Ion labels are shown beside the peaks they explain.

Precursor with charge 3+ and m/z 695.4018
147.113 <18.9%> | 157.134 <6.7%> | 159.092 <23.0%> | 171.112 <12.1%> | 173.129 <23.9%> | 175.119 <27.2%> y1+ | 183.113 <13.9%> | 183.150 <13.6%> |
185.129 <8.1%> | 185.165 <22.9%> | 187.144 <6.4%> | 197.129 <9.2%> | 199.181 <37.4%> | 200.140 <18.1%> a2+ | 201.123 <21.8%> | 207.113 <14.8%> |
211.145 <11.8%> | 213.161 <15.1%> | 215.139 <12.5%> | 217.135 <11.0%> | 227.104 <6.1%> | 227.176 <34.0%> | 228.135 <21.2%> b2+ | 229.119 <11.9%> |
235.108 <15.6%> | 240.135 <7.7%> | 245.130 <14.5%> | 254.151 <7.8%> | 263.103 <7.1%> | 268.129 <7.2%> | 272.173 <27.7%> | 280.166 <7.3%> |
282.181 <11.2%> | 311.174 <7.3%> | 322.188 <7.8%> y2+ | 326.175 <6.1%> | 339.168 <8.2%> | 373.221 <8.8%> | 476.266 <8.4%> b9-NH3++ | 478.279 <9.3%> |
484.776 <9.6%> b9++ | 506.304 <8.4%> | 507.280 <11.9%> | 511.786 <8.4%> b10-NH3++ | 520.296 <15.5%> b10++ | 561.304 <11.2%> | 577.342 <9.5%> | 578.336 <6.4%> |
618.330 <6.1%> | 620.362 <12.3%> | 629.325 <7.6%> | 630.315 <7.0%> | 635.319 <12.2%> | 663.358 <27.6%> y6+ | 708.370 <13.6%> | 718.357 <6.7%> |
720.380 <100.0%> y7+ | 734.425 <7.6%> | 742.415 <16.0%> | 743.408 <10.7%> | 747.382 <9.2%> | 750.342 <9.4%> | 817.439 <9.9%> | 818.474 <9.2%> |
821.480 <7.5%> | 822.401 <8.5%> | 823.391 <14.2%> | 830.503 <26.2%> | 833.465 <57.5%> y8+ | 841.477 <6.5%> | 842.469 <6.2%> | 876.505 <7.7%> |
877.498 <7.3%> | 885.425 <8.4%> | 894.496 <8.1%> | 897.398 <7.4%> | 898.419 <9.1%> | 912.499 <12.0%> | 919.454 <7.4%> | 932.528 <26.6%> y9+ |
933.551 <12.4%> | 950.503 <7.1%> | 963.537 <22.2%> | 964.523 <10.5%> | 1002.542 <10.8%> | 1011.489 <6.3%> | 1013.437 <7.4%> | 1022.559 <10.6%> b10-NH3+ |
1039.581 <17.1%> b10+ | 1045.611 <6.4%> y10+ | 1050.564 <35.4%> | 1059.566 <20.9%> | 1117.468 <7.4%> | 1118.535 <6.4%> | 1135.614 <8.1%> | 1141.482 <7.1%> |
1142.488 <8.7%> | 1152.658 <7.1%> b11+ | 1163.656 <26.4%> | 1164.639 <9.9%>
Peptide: QVVDKGIEVAIVIGGGNIFR [0.90]
Mods: none; Chemical formula: C94H158N26O27; Error: +2.2 ppm; Intensity explained: 27%; Backbone bonds with an ion: 9 of 19; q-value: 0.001; Measured neutral mass: 2083.184 Da

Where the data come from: The specimen is from Maribacter sp. MAR_2009_72. Sample details: strain: MAR_2009_72 (DSM 29384); material: cells; medium: HaHa_100V with 0.3 g/L casamino acids; treatment: galactose; dose: 2 g/L; time: harvest at OD600 0.25. Protease: trypsin. Instrument: Q Exactive HF, HCD.